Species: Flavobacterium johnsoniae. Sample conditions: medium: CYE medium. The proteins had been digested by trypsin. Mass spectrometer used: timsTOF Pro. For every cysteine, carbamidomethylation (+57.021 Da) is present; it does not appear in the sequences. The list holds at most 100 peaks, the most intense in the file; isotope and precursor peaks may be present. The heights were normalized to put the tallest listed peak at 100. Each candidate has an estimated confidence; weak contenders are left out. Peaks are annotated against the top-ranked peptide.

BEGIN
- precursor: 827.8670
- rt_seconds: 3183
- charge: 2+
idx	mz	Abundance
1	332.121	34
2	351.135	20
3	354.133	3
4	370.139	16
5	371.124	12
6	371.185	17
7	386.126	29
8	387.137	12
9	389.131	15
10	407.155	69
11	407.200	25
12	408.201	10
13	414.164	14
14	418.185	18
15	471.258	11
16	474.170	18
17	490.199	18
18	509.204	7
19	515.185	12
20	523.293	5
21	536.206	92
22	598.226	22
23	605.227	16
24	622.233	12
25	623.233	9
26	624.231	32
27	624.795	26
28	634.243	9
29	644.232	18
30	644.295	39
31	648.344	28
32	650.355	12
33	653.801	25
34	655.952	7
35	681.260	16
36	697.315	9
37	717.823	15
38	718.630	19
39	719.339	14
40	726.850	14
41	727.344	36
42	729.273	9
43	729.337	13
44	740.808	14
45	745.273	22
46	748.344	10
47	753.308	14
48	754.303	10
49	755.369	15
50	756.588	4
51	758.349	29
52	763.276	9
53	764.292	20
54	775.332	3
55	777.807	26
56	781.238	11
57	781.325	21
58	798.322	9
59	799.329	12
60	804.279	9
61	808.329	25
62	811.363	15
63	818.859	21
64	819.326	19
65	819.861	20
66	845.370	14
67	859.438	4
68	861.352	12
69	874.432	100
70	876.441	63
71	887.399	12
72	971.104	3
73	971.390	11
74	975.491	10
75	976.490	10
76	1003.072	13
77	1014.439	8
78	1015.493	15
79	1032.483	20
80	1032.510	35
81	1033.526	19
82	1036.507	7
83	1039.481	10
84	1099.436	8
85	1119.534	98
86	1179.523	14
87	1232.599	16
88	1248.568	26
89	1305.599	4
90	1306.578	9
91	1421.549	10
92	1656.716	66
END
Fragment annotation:
407.200,y3
648.344,y5
874.432,y7
975.491,y8
1032.510,y9
1119.534,y10
1248.568,y11
624.795,y11++
1305.599,y12
726.850,y13++
407.155,b4
536.206,b5
1015.493,y9-NH3
644.295,y12-H2O++
717.823,y13-H2O++
332.121,b3-H2O
605.227,b6-H2O
763.276,b8-H2O
818.859,precursor-H2O++
408.201,y3 isotope
976.490,y8 isotope
Candidate: DSFGESGTPEQLMEK
Confidence: very strong
Other candidates: n/a
Modifications: none
Formula: C69H107N17O28S
Calculated mass: 1653.7192 Da
Mass error: +0.1 ppm
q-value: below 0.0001
Precursor neutral mass: 1653.719 Da